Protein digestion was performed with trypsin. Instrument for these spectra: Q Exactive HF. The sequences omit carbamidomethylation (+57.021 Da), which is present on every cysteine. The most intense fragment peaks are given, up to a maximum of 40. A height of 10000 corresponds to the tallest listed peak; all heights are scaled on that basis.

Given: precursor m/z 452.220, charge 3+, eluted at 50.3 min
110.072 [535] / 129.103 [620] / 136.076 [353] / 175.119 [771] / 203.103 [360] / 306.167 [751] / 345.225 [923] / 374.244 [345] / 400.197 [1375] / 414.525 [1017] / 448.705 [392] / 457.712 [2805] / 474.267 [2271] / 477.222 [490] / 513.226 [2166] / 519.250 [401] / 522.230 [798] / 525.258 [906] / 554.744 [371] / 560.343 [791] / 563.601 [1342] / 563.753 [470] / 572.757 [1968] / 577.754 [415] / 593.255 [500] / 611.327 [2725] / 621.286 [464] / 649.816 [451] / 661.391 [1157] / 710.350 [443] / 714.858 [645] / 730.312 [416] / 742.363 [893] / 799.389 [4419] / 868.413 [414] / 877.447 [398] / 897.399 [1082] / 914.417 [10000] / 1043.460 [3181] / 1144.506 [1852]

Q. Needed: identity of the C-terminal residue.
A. Residue: arginine (R).

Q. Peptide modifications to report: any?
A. Yes, report deamidation on N5.

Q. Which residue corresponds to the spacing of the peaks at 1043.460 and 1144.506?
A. With a residue mass of 101.048, threonine (T) matches the gap of 101.046.

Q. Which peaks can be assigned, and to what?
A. {"y1 +R": 175.119, "y3 +AV": 345.225, "y4 +E": 474.267, "y5 +H": 611.327, "y5^2+": 306.167, "y6 +M": 742.363, "y7 +G": 799.389, "y7^2+": 400.197, "y8 +N[Deamidated]": 914.417, "y8^2+": 457.712, "y9 +E": 1043.460, "y9^2+": 522.230, "y10 +T": 1144.506, "y10^2+": 572.757, "y11^2+ +P": 621.286, "y11^3+": 414.525, "y8-H2O^2+": 448.705, "y9-H2O^2+": 513.226, "y10-H2O^2+": 563.753, "immonium H": 110.072}

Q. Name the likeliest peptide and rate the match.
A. LPTEN[Deamidated]GMHEAVR (very strong)